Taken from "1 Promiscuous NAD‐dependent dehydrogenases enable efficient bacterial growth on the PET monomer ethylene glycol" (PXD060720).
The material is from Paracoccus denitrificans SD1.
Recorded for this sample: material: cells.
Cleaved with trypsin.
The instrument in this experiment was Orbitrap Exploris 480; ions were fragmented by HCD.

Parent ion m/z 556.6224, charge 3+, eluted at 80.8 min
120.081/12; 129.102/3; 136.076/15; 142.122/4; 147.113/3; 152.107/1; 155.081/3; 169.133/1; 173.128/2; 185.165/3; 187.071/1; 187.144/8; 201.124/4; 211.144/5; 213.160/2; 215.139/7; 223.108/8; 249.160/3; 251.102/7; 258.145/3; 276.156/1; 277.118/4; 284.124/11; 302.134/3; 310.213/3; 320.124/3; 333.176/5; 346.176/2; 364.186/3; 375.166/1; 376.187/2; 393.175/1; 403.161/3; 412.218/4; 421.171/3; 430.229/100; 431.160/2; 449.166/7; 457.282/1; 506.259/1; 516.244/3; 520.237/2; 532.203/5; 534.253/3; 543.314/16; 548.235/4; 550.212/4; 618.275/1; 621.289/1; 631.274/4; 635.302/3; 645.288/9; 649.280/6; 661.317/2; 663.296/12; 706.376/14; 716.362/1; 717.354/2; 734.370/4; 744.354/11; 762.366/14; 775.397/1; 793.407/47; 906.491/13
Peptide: LTN[Deamidated]GFEVISYIPGEK
Est. probability: 0.95
PTMs: deamidation on N3 | Calculated mass: 1666.8454 Da | Error: -0.0 ppm | Backbone bonds with an ion: 11 of 14 | Species: Paracoccus denitrificans
Peak identities:
430.229  y4
793.407  y7
543.314  y5
136.076  imm. Y
706.376  y6
762.366  b7
906.491  y8
663.296  b6
120.081  imm. F
744.354  b7-H2O
284.124  int PGE
645.288  b6-H2O
223.108  int SY-CO
187.144  a2
449.166  int N[Deamidated]GFE
251.102  int SY
215.139  b2
333.176  y3
211.144  int IP
734.370  a7
277.118  int FE
201.124  int IS
412.218  y4-H2O
421.171  int TN[Deamidated]GF
320.124  int N[Deamidated]GF
364.186  int ISY
635.302  a6
147.113  y1
155.081  int PG
129.102  y1-H2O
516.244  b5-H2O
185.165  int VI-CO
534.253  b5
258.145  y2-H2O
346.176  int ISY-H2O
213.160  int VI
173.128  int IS-CO
376.187  int FEV
276.156  y2
187.071  int GE
775.397  y7-H2O
506.259  a5